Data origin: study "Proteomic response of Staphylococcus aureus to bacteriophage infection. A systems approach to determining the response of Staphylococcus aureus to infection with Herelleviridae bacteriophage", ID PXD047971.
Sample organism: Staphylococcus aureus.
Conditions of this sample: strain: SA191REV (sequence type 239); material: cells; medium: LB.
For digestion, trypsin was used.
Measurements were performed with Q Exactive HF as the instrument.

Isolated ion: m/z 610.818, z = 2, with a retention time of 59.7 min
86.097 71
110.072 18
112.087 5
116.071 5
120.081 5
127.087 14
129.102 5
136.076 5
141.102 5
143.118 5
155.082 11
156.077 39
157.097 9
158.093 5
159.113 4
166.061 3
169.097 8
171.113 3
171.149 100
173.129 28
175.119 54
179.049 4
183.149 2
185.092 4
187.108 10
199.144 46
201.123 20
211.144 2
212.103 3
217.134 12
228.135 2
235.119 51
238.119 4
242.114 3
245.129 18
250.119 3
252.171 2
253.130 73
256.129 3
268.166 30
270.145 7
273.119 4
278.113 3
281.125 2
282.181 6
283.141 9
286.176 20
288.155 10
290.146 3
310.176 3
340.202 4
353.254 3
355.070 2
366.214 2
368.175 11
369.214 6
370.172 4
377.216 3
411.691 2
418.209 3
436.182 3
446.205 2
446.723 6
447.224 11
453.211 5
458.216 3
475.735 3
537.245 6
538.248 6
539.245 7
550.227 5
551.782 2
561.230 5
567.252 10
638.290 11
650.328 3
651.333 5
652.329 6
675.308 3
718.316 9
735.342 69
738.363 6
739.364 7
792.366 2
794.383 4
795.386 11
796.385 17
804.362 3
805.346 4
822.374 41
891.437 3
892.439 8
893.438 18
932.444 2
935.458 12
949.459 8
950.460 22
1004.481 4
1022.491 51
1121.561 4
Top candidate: VVSLSPANYDR
Probability correct: 99%
Formula: C53H85N15O18
Matched intensity: 60%
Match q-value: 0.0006
Neutral mass: 1219.621 Da
Ions assigned:
* 175.119 = y1
* 290.146 = y2
* 453.211 = y3
* 567.252 = y4
* 638.290 = y5
* 735.342 = y6
* 368.175 = y6^2+
* 822.374 = y7
* 411.691 = y7^2+
* 935.458 = y8
* 1022.491 = y9
* 1121.561 = y10
* 199.144 = b2
* 286.176 = b3
* 158.093 = y1-NH3
* 273.119 = y2-NH3
* 436.182 = y3-NH3
* 550.227 = y4-NH3
* 718.316 = y6-NH3
* 804.362 = y7-H2O
* 805.346 = y7-NH3
* 1004.481 = y9-H2O
* 268.166 = b3-H2O
* 171.149 = a2
* 141.102 = int. PA-CO
* 157.097 = int. SP-CO
* 159.113 = int. VS-CO
* 169.097 = int. PA
* 173.129 = int. SL-CO
* 185.092 = int. SP
* 187.108 = int. VS
* 201.123 = int. SL
* 238.119 = int. SPA-H2O
* 250.119 = int. NY-CO
* 256.129 = int. SPA
* 270.145 = int. SLS-H2O
* 278.113 = int. NY
* 283.141 = int. PAN
* 288.155 = int. SLS
* 369.214 = int. LSPA
* 370.172 = int. SPAN
* 446.205 = int. PANY
* 561.230 = int. PANYD
* 86.097 = imm. L/I
* 112.087 = imm. R-NH3
* 136.076 = imm. Y